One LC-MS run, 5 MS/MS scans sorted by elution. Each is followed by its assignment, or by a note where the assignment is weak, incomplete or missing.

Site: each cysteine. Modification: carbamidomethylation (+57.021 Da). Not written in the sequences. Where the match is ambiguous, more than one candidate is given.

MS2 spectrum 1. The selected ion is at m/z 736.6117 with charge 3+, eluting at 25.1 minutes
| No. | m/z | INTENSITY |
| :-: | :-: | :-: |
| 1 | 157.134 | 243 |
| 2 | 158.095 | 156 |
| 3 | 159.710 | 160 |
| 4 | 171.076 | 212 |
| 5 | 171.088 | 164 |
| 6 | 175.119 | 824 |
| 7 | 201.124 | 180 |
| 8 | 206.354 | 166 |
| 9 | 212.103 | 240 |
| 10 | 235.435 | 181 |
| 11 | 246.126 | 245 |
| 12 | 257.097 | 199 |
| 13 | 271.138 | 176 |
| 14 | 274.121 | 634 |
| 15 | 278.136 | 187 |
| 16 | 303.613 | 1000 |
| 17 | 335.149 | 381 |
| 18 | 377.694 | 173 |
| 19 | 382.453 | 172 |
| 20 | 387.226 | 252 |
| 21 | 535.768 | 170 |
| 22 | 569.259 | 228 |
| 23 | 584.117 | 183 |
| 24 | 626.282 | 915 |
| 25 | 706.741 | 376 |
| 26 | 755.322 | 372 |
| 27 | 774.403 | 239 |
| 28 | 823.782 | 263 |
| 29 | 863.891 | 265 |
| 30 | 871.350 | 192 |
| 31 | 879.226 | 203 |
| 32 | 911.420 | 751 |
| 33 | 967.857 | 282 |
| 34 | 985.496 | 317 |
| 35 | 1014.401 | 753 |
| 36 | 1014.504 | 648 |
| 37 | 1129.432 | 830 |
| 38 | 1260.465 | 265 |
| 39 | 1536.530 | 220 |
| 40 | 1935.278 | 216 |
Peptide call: LCN[Deamidated]GVQDCMDGSDEGPHCR
Assignment confidence: 0.90
Lower-ranked matches: LCNGVQ[Deamidated]DCMDGSDEGPHCR - 0.10
Too few site-determining ions to place the modification firmly.
PTMs: deamidation on N3
Monoisotopic mass: 2206.8136 Da
Stretches of unproven order: L1-C2, N3-C8, G11-D13, P16-H17
Matched peaks (top candidate):
158.095,y1-NH3
175.119,y1
246.126,a2
274.121,b2
335.149,y2
569.259,y4
626.282,y5
755.322,y6
823.782,y14-NH3²⁺
967.857,y17²⁺
1014.401,y9
1129.432,y10
1260.465,y11

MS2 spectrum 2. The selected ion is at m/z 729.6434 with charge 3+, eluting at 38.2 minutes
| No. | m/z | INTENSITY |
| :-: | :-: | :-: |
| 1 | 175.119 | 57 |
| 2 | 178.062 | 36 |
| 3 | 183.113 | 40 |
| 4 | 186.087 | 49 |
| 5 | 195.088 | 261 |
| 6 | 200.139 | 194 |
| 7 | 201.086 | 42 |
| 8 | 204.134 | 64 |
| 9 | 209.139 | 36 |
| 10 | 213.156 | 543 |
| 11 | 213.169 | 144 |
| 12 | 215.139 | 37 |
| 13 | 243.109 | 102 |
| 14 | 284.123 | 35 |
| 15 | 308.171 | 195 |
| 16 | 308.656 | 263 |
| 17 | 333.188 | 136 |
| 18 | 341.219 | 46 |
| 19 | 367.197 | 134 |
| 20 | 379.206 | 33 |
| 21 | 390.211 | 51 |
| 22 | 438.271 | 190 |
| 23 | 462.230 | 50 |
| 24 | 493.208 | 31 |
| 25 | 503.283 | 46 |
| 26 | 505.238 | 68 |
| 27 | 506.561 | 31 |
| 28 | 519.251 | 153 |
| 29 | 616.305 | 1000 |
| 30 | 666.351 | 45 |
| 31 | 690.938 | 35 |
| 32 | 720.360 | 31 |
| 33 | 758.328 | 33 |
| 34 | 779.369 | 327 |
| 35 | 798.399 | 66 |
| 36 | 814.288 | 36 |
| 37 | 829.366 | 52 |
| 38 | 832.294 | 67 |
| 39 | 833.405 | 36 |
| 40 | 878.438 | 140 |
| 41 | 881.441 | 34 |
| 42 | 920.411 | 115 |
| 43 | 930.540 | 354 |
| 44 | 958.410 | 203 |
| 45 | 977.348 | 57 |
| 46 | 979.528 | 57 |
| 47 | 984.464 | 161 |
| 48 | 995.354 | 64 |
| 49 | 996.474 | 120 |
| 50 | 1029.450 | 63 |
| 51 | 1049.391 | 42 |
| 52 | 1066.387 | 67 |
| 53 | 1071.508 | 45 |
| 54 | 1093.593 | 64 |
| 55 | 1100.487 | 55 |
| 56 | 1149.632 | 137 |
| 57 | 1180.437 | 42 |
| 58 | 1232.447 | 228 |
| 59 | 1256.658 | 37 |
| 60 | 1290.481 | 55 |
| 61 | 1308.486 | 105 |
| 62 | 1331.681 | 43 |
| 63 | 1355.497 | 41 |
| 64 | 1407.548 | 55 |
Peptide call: EEECHFYAGGQVYPGEASR via the M+1 peak
Assignment confidence: 0.90
PTMs: only the fixed ones
Monoisotopic mass: 2184.9171 Da
Stretches of unproven order: E1-F6, A17-S18
Matched peaks:
175.119,y1
186.087,int AGG
243.109,int GGQ
284.123,int PGE
308.656,y6²⁺
333.188,y3
462.230,y4
519.251,y5
616.305,y6
779.369,y7
814.288,b6-H2O
832.294,b6
878.438,y8
977.348,b7-H2O
995.354,b7
1066.387,b8
1180.437,b10
1290.481,b11-H2O
1308.486,b11

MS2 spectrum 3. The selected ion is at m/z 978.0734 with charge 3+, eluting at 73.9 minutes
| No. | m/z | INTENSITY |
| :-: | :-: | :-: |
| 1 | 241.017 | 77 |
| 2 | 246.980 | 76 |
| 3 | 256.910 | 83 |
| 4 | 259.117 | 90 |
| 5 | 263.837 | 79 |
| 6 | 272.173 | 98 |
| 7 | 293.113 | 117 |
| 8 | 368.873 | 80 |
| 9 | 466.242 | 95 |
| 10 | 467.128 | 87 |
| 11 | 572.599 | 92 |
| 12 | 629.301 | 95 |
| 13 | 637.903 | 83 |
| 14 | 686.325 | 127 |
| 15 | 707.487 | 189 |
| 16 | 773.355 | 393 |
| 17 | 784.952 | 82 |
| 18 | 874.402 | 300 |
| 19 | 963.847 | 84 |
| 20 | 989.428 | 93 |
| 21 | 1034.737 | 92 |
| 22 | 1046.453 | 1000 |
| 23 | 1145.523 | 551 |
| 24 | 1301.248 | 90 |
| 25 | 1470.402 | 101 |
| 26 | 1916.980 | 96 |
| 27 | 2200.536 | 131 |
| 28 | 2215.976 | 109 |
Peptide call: [Carbamyl]-Q[Deamidated]VYEEEYGSSLEDDVVGDTSGYYQR
Assignment confidence: 0.55
Lower-ranked matches: [Carbamyl]-QVYEEEYGSSLEDDVVGDTSGYYQR via the M+1 peak - 0.30
The extra dalton could be deamidation or an isotope peak.
Matched peaks (top candidate):
293.113,int YE
466.242,y3
629.301,y4
686.325,y5
773.355,y6
874.402,y7
989.428,y8
1046.453,y9
1145.523,y10

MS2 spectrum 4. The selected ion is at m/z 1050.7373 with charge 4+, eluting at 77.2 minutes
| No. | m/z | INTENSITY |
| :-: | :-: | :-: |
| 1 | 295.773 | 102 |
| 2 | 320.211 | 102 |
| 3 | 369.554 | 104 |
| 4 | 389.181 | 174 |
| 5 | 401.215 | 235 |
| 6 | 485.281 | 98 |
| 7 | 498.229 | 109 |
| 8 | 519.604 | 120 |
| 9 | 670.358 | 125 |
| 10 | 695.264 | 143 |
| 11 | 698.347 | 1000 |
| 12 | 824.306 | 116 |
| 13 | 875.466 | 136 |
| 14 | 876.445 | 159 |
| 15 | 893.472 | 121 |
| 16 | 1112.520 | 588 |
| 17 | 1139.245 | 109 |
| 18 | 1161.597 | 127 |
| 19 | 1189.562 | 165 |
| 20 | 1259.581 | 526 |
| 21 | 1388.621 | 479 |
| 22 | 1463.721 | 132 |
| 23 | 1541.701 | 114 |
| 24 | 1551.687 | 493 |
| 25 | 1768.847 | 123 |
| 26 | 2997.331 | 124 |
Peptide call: [Acetyl]-MNYSDAIVWLKEHDVKKEDGTFYEFGEDIPEAPER
Assignment confidence: 0.60
Matched peaks:
401.215,y3
698.347,y6
1112.520,y10
1259.581,y11
1388.621,y12
1551.687,y13

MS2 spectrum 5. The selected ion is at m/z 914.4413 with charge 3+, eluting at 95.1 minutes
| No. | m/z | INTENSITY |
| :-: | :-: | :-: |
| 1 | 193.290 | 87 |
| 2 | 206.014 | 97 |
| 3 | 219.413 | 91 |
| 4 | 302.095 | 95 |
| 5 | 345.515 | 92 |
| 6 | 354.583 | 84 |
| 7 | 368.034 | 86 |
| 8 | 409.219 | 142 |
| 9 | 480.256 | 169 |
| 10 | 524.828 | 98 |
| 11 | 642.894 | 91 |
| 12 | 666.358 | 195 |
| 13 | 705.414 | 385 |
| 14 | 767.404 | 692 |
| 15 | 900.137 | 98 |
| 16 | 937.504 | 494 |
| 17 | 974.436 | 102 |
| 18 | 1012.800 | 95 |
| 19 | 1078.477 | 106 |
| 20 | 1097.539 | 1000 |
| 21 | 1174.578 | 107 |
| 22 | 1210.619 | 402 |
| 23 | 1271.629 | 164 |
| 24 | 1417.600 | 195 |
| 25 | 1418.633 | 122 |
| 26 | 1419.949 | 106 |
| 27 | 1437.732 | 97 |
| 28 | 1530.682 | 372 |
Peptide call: ADQELLMYSHDNIICGITSVAFSR via the M+1 peak
Assignment confidence: 0.90
PTMs: only the fixed ones
Monoisotopic mass: 2739.2996 Da
Stretches of unproven order: A1-D11, G16-I17, S19-V20, F22-R24
Matched peaks:
409.219,y3
480.256,y4
666.358,y6
767.404,y7
937.504,y9
1097.539,y10
1210.619,y11
1417.600,b12
1437.732,y13
1530.682,b13

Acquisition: organism=Homo sapiens. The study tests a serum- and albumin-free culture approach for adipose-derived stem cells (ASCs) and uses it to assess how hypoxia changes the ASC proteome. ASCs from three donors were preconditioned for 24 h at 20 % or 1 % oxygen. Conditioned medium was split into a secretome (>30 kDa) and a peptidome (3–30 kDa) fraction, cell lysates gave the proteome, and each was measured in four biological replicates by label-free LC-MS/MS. Sample conditions: strain: primary adipose-derived stem cells; medium: StemPro E8 serum- and albumin-free medium; time: 24 h preconditioning; method: nanoUPLC C18 reversed phase, Q Exactive Plus, positive mode, label-free. Digested with trypsin. Peptides were fragmented with HCD.